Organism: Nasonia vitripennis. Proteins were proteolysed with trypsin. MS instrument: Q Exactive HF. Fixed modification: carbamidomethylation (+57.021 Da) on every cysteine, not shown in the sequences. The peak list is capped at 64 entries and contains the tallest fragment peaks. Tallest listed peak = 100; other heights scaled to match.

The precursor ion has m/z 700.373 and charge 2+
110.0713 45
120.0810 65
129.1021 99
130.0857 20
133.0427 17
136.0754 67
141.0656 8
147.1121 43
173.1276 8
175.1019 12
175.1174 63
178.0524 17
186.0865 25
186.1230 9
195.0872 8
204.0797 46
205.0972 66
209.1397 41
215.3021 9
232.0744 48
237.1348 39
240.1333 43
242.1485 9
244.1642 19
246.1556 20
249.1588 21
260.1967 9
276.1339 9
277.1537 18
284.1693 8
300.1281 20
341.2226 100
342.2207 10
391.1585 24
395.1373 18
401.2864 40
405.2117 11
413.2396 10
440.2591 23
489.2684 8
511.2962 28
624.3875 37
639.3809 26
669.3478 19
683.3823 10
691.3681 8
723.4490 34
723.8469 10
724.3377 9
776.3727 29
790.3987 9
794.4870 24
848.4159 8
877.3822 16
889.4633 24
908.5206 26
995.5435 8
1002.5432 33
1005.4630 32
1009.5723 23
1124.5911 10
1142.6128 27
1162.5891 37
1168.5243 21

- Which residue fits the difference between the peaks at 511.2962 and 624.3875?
  A residue mass of 113.0841, that of leucine or isoleucine (L/I), matches the observed gap of 113.0913.

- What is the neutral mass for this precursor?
  1398.731 Da, from (m/z − 1.00728) × 2.

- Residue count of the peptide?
  14 residues long.

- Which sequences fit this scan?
  FGADTNAVLAVGHK
Estimated confidence: 0.99

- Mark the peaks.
  147.1121  y1
284.1693  y2
440.2591  y4
511.2962  y5
624.3875  y6
723.4490  y7
794.4870  y8
908.5206  y9
1009.5723  y10
1124.5911  y11
205.0972  b2
276.1339  b3
391.1585  b4
129.1021  y1-H2O
130.0857  y1-NH3
691.3681  prec-H2O^2
110.0713  immonium H
120.0810  immonium F

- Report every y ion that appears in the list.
  y1, y2, y4, y5, y6, y7, y8, y9, y10 and y11.